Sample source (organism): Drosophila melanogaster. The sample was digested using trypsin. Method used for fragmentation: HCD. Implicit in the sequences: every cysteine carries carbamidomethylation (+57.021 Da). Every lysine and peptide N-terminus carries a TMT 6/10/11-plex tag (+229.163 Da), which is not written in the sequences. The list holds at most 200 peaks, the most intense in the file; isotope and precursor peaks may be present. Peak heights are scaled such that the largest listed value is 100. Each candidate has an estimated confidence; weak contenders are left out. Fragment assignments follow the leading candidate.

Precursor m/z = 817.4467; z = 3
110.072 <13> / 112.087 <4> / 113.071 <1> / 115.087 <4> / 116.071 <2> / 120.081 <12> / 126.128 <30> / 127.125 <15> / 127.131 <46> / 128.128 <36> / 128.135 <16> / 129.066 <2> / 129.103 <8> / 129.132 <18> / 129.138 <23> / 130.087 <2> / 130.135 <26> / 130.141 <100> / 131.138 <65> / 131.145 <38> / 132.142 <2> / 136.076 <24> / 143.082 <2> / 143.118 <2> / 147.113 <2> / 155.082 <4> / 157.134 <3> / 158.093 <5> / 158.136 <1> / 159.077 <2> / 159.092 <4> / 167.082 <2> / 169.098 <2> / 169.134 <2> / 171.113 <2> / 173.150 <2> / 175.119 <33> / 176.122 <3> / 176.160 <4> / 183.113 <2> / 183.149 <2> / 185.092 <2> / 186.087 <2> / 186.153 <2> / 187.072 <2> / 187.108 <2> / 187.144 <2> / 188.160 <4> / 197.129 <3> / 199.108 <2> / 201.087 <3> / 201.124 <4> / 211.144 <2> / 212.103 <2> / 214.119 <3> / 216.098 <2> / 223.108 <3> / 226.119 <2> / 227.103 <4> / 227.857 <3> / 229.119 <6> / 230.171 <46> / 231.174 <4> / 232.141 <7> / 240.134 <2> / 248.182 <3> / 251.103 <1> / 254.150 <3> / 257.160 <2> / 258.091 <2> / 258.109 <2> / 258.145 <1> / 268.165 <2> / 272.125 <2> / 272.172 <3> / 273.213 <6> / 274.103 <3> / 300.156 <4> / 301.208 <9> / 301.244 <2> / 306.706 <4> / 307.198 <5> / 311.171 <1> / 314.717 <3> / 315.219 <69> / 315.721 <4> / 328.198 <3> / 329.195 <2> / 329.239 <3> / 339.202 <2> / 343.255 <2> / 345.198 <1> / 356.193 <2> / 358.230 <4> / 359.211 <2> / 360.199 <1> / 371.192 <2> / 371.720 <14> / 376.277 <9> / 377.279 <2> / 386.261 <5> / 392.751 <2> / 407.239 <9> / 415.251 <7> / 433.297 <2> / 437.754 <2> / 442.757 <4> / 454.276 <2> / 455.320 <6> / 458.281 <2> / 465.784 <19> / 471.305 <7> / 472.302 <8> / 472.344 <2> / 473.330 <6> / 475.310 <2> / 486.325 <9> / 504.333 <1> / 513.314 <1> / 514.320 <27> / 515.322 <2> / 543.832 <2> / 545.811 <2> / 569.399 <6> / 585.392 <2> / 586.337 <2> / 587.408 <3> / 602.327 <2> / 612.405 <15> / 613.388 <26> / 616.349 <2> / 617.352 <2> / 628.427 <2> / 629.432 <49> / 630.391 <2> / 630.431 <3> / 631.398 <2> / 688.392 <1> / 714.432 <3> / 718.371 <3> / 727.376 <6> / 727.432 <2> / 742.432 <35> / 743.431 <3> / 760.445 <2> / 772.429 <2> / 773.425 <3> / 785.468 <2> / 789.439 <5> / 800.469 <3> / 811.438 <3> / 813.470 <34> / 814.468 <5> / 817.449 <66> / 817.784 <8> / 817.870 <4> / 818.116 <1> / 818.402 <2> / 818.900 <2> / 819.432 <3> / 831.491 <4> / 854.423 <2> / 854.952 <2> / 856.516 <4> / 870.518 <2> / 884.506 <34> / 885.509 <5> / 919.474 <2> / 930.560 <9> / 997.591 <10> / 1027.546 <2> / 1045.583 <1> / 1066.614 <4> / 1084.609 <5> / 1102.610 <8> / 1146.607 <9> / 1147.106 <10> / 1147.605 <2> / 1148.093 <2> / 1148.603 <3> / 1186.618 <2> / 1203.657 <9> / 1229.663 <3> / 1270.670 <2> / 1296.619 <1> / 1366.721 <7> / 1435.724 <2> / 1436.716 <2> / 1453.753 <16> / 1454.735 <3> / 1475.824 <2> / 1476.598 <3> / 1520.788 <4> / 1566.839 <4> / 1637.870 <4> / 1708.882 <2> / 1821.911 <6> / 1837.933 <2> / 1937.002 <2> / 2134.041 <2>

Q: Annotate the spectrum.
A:
ion	m/z
y1 +R	175.119
y3 +PK	629.432
y3 2+	315.219
y5 +SD	831.491
y6 +V	930.560
y6 2+	465.784
y7 +D	1045.583
y8 +G	1102.610
y9 +T	1203.657
y9 2+	602.327
y10 +Y	1366.721
y11 +S	1453.753
y11 2+	727.376
y12 +I	1566.839
y13 +A	1637.870
y14 2+ +A	854.952
y15 2+ +E	919.474
b1 +A	301.208
b2 +G	358.230
b3 +G	415.251
b4 +V	514.320
b5 +V	613.388
b6 +E	742.432
b7 +A	813.470
b8 +A	884.506
b9 +I	997.591
b14	1520.788
b17 +VSD	1821.911
y1-NH3	158.093
y3-NH3	612.405
y3-NH3 2+	306.706
y4-NH3	727.432
y11-H2O 2+	718.371
b10-H2O	1066.614
a1	273.213
a4	486.325
a5	585.392
a6	714.432
a7	785.468
a8	856.516
precursor 3+	817.449
int AA-CO	115.087
int AA	143.082
int TG	159.077
int VS-H2O	169.098
int IS-H2O	183.113
int VS	187.108
int EA	201.087
int IS	201.124
int GGV	214.119
int SY-CO	223.108
int VE	229.119
int SY	251.103
int EAA	272.125
int TGD	274.103
int VEA	300.156
int VEAA	371.192
int PK	455.320
immonium R-NH3	112.087
immonium Y	136.076
cleaved tag	230.171
tag reporter	126.128
tag reporter	127.125
tag reporter	127.131
tag reporter	128.128
tag reporter	128.135
tag reporter	129.132
tag reporter	129.138
tag reporter	130.135
tag reporter	130.141
tag reporter	131.138
tag reporter	131.145
tag reporter 13C	132.142
y1 13C	176.122
cleaved tag 13C	231.174
y3 2+ 13C	315.721
b4 13C	515.322
y3 13C	630.431
b6 13C	743.431
b7 13C	814.468
precursor 3+ 13C	817.784
precursor 3+ 13C2	818.116
b8 13C	885.509

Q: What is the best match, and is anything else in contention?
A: AGGVVEAAISYTGDVSDPKR, 99%

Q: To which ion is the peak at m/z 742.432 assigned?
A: The peak at m/z 742.432 belongs to b6, i.e. the first 6 residues (AGGVVE), charge 1+.

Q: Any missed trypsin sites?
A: 1, on the C-terminal side of K19.